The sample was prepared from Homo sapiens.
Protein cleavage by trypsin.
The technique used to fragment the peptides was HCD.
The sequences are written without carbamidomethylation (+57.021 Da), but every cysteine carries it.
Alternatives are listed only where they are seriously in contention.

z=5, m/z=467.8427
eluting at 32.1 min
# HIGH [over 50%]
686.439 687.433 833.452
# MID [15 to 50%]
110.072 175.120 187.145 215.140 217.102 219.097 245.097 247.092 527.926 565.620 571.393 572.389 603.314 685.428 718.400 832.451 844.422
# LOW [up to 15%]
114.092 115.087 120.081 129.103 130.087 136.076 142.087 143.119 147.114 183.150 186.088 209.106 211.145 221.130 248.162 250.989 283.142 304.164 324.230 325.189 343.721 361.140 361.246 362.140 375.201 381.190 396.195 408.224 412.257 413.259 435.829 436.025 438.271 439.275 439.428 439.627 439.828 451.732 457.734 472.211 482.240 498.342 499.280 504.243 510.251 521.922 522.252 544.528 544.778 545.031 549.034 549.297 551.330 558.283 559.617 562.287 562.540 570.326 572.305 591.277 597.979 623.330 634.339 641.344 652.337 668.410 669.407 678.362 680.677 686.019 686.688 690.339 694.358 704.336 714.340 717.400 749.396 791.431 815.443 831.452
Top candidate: AAHTFLIHGSRRFSYSEAER
Match confidence: 99%
Could also be: n/a
Modifications: none | Theoretical neutral mass: 2334.1618 Da | Source protein: Long-chain fatty acid transport protein 3 (SLC27A3, Q5K4L6) | Position in protein: 79-98 | Taxon: Homo sapiens | Residues whose order the peaks leave open: G9-S14
Fragment annotation: 110.072 immonium H, 115.087 a2, 120.081 immonium F, 136.076 immonium Y, 175.120 y1, 304.164 y2, 375.201 y3, 381.190 b4, 439.428 y18^5, 439.627 y18^5 isotope, 439.828 y18^5 2nd isotope, 482.240 y12+++, 504.243 y4, 510.251 b5-H2O, 527.926 y13+++, 565.620 y14+++, 591.277 y5, 603.314 y15+++, 623.330 b6-H2O, 641.344 b6, 652.337 y16+++, 686.019 y17+++, 714.340 y12-NH3++, 791.431 b14++